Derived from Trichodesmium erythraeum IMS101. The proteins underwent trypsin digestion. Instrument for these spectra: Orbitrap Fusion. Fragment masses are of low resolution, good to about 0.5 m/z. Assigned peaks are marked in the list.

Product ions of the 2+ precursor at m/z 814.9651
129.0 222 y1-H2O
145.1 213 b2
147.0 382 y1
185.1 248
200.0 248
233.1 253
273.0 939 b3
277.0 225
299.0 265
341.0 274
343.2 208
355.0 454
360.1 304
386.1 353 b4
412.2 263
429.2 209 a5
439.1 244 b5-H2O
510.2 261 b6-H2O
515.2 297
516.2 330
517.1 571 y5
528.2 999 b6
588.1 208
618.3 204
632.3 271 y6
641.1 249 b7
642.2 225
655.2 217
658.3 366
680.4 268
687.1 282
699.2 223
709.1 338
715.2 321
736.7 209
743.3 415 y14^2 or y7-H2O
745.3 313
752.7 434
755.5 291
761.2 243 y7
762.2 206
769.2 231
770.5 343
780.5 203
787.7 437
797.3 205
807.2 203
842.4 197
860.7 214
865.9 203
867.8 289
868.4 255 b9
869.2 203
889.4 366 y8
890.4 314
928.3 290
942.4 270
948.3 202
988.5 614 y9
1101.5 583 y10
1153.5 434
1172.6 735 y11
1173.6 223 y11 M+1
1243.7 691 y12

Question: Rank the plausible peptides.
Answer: SGQLAAIVKEDGTIVK (near certain, 99%)

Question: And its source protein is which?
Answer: Large ribosomal subunit assembly factor BipA (bipA, Q10WE5), residues 233 to 248.

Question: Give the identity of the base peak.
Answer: m/z 528.2 is identified as b6, representing the first 6 residues (SGQLAA), charge 1+.

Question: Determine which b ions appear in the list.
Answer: b2, b3, b4, b6, b7 and b9.

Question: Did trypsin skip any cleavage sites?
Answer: Missed after K9; count 1.